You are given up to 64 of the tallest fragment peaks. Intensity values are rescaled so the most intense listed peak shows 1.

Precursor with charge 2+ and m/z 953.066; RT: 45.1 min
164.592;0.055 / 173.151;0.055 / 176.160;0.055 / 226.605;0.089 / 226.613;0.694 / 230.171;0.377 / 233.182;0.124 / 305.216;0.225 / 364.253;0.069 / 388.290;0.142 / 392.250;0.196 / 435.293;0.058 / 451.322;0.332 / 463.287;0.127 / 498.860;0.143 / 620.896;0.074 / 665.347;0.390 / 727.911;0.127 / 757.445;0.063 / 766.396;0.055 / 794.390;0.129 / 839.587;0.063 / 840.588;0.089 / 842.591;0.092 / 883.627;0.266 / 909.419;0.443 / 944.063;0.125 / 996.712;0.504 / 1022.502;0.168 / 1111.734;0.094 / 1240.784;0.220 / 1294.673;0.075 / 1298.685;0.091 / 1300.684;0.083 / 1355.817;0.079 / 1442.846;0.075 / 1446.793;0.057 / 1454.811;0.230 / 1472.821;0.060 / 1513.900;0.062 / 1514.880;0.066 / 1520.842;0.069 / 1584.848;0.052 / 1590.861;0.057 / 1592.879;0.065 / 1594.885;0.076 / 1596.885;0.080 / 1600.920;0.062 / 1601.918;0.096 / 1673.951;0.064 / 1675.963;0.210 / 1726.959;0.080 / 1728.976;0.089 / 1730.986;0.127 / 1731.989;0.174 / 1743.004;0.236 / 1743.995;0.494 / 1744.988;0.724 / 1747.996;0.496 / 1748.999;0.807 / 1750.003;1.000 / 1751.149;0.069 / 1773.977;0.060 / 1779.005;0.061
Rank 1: (tmtpro)-SASDEDLK(tmtpro)K(tmtpro) 99%
Formula: C64[13C]21H144N14[15N]6O27 | Theoretical neutral mass: 1904.1036 Da | Intensity explained: 34% | Bond coverage: 8 of 8 | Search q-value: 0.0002 | Protein's organism: Mus musculus | Precursor neutral mass: 1904.117 Da
Assignments: 451.32: y1 | 883.63: y2 | 996.71: y3 | 1111.73: y4 | 1240.78: y5 | 620.90: y5++ | 1355.82: y6 | 1442.85: y7 | 757.45: y8++ | 392.25: b1 | 463.29: b2 | 665.35: b4 | 794.39: b5 | 909.42: b6 | 1022.50: b7 | 1454.81: b8 | 727.91: b8++ | 364.25: a1 | 435.29: a2 | 766.40: a5 | 944.06: p-H2O++ | 305.22: intact tag

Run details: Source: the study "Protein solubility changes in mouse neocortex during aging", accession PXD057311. This sample is of Mus musculus origin. Peptides were produced with trypsin as the protease. The measurements used Orbitrap Exploris 480 as the mass spectrometer and HCD for fragmentation.